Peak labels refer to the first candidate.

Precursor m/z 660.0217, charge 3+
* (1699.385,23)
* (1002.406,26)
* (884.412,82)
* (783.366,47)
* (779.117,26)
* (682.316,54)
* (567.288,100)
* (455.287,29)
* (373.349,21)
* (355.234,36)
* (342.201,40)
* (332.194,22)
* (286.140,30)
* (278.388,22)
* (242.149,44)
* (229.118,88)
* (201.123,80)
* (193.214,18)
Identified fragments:
567.288: y5
682.316: y6
783.366: y7
884.412: y8
229.118: b2
342.201: b3
455.287: b4
201.123: a2
242.149: int. LQ
286.140: int. LGD
355.234: int. ILQ
Top hit: DLILQILGDITTDGATYR
Certainty: 0.90
PTMs: none | Elemental formula: C87H144N22O30 | Theoretical neutral mass: 1977.0419 Da | Error: +0.7 ppm | Share of listed intensity explained: 80% | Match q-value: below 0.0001 | Protein: 3-isopropylmalate dehydratase, large subunit, putative (CT0614, Q8KER8) | Species: Chlorobaculum tepidum | Stretches of unproven order: D1-L2, Q5-I10, G14-R18

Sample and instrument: Organism: Chlorobaculum tepidum TLS. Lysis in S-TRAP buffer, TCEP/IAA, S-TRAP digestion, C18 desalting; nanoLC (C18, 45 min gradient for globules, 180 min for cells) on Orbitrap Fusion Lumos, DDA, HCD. The sample: material: whole cell lysate; time: 20 hours post incubation. Proteolysis was carried out with trypsin. Dissociation method: HCD.